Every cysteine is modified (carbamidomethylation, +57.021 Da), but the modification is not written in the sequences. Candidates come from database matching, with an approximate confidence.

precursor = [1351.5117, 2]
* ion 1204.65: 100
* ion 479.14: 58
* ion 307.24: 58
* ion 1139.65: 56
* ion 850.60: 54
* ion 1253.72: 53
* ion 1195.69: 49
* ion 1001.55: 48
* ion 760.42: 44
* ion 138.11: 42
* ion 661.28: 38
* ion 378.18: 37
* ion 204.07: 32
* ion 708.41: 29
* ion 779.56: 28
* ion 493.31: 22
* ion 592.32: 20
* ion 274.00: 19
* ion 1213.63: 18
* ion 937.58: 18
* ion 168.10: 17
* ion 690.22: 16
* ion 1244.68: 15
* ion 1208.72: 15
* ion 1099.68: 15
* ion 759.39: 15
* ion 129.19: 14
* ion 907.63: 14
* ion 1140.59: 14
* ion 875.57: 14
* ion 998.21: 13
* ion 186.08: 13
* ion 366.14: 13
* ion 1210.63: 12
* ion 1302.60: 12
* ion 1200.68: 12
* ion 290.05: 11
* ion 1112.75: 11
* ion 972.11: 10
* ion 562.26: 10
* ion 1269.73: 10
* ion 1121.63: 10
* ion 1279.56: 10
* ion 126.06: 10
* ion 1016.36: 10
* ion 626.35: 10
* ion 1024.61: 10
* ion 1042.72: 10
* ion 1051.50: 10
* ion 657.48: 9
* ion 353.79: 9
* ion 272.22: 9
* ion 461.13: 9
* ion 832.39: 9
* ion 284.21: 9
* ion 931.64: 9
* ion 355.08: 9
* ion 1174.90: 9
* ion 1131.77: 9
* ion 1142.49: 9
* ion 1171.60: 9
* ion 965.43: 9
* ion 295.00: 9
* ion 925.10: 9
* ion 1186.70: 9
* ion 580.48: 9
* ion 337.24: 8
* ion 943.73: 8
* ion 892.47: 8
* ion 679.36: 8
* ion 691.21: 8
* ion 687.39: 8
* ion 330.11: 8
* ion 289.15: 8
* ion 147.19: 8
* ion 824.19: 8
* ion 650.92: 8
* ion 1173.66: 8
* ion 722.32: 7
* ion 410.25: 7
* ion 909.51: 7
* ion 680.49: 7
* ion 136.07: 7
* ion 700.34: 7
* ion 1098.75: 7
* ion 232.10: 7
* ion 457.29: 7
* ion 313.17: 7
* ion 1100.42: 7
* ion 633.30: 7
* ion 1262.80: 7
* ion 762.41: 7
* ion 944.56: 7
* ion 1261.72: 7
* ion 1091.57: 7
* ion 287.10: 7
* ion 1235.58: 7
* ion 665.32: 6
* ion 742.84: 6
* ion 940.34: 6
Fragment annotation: 147.19 is y(1), 307.24 is y(2), 378.18 is y(3), 479.14 is y(4), 592.32 is y(5), 759.39 is y(6), 998.21 is y(18)(2+), 186.08 is b(2), 330.11 is b(4), 493.31 is b(5), 580.48 is b(6), 708.41 is b(7), 779.56 is b(8), 850.60 is b(9), 937.58 is b(10), 1024.61 is b(11), 1139.65 is b(12), 129.19 is y(1)-H2O, 289.15 is y(2)-H2O, 661.28 is y(6)-H3PO4, 760.42 is y(7)-H3PO4, 875.57 is y(8)-H3PO4, 1099.68 is y(10)-H3PO4, 168.10 is b(2)-H2O, 313.17 is b(4)-NH3, 562.26 is b(6)-H2O, 762.41 is b(8)-NH3, 832.39 is b(9)-H2O, 1121.63 is b(12)-H2O, 1208.72 is b(13)-H3PO4, 1279.56 is b(14)-H3PO4, 909.51 is a(10), 1302.60 is parent-H3PO4(2+), 136.07 is imm Y
Likeliest peptide: KGGSYSQAASSDS(+79.97)AQGS(+79.97)DVS(+79.97)LTACK, probability 95%
Modified residues: phosphorylation on S13, phosphorylation on S17 and phosphorylation on S20 | Precursor mass error: +2.6 ppm | Measured neutral mass: 2701.009 Da

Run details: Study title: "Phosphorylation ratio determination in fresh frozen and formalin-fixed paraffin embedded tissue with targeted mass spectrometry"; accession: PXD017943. Biological source: Homo sapiens. Sample details: material: fresh frozen brain tissue; clinical group: glioblastoma multiforme. MS/MS acquired on Orbitrap Fusion Lumos. Low-resolution MS/MS; allow 0.5 m/z on fragment masses.